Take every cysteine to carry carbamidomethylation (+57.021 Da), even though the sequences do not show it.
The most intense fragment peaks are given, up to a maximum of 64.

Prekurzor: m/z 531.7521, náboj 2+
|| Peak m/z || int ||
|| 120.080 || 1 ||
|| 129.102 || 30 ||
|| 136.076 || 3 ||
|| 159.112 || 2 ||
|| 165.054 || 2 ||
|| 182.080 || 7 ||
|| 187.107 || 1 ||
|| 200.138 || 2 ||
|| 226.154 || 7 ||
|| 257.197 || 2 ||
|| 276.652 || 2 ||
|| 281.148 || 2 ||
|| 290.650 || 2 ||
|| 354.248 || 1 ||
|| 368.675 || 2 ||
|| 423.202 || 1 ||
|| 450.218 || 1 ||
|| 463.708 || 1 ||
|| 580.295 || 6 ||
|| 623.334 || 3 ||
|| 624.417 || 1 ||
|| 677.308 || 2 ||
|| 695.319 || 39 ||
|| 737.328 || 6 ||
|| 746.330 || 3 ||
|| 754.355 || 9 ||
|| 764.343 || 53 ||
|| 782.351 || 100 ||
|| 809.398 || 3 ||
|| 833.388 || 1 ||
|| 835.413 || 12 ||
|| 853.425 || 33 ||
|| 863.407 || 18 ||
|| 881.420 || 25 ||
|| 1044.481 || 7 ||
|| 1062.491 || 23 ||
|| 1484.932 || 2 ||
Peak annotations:
* 782.351 = b7
* 764.343 = b7-H2O
* 695.319 = b6
* 853.425 = a8
* 881.420 = b8
* 1062.491 = parent
* 863.407 = b8-H2O
* 754.355 = a7
* 182.080 = y1
* 580.295 = b5
* 136.076 = Imm-Y
* 290.650 = b5²⁺
* 677.308 = b6-H2O
* 159.112 = int. SV-CO
* 281.148 = y2
* 187.107 = int. SV
* 833.388 = y7
Peptide matches:
#1 TQRGHDSVY	high, 99%
Monoisotopic mass: 1061.4890 Da
Mass error: +0.6 ppm
Bond coverage: 5 of 8
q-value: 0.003
Protein: Phospholipid phosphatase-related protein type 3 (PLPPR3, Q6T4P5)
Position in protein: 307-315
Precursor neutral mass: 1061.490 Da

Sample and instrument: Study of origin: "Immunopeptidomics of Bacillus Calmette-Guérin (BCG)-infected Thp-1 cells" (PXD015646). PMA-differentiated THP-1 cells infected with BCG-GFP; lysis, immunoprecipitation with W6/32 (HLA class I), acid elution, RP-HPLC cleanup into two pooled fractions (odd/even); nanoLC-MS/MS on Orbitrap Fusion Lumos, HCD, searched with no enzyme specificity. The sample: organism: Homo sapiens infected with Mycobacterium bovis BCG; strain: THP-1; material: macrophage-like cells (PMA-differentiated); treatment: infection with BCG-GFP; extract: HLA class I-bound peptides (W6/32 immunoprecipitation); fraction: pooled even HPLC fractions. Was there a digestion step? No, the peptides were measured without protease treatment. The data come from Orbitrap Fusion Lumos.